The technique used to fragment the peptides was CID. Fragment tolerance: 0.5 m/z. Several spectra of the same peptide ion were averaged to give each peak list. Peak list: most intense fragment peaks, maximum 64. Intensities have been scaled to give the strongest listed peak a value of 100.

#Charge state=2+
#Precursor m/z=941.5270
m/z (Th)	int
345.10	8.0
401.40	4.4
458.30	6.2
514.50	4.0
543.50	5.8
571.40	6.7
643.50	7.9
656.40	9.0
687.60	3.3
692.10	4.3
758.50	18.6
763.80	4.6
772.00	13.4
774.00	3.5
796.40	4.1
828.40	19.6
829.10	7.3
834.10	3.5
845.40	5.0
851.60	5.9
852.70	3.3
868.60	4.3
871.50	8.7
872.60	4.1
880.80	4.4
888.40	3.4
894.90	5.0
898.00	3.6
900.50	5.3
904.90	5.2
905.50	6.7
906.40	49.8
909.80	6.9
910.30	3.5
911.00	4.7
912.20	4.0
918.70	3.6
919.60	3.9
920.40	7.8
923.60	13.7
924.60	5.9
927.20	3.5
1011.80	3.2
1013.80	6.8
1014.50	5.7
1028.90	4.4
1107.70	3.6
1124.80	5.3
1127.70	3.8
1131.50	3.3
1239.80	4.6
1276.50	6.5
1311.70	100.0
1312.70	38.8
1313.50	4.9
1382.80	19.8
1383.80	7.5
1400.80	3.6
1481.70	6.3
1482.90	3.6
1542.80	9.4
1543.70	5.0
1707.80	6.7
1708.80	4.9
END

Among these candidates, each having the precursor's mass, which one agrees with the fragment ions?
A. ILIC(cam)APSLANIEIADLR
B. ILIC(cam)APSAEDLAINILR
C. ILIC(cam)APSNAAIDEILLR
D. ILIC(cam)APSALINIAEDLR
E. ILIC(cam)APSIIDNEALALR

(C)
Number of matched b and y ions: 13 for A, 13 for B, 20 for C, 10 for D and 13 for E.

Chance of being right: 99%
Peak labels: 401.40: y(3), 514.50: y(4), 543.50: a(5), 571.40: b(5), 643.50: y(5), 656.40: y(12)++, 692.10: y(13)++, 758.50: y(6), 772.00: y(14)++, 828.40: y(15)++, 851.60: b(8)-H2O, 852.70: b(8)-H2O M+1, 871.50: y(7), 872.60: y(7) M+1, 923.60: b(9)-NH3, 1107.70: b(11)-NH3, 1127.70: y(10), 1239.80: b(12), 1311.70: y(12), 1312.70: y(12) M+1, 1382.80: y(13), 1383.80: y(13) M+1, 1481.70: b(14), 1542.80: y(14), 1543.70: y(14) M+1